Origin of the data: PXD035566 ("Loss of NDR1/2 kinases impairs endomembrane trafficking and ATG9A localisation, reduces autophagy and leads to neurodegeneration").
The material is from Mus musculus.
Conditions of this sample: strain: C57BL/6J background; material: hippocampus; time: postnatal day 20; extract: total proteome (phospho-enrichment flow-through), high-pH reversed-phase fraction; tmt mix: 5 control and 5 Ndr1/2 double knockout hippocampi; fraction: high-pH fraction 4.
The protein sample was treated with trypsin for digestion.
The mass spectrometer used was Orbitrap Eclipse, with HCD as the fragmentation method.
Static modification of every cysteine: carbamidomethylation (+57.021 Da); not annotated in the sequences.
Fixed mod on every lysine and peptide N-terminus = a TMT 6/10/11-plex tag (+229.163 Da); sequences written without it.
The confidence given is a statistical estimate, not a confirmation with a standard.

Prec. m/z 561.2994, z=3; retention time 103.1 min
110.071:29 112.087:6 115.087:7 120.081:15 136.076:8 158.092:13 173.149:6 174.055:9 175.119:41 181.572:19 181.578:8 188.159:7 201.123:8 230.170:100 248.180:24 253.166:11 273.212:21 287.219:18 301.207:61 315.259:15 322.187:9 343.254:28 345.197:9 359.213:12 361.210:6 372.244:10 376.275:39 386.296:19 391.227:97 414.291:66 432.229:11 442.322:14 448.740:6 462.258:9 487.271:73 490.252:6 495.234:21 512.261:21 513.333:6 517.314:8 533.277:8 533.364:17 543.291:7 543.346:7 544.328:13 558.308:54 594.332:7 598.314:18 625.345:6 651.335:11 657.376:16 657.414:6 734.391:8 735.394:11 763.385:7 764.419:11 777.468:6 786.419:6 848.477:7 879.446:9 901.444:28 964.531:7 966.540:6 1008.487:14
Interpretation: AADAVEDLRW(kyn)FR
Est. probability: 0.90
Next best: n/a
Elemental formula: C72[13C]4H117N20[15N]O22
Calculated mass: 1680.8787 Da
Error: -1.4 ppm
Bond coverage: 10 of 11
Species: Mus musculus
Measured neutral mass: 1680.876 Da
Order not fixed by the main ion series: L8-R9
Peaks accounted for: 112.09 -> R-NH3 immonium; 120.08 -> F immonium; 158.09 -> y1-NH3; 175.12 -> y1; 230.17 -> whole tag; 273.21 -> a1; 301.21 -> b1; 322.19 -> y2; 372.24 -> b2; 391.23 -> y5++; 448.74 -> y6++; 487.27 -> b3; 495.23 -> y3-NH3; 512.26 -> y3; 558.31 -> b4; 598.31 -> y9++; 651.34 -> y4-NH3; 657.38 -> b5; 764.42 -> y5-NH3; 786.42 -> b6; 879.45 -> y6-NH3; 901.44 -> b7; 1008.49 -> y7-NH3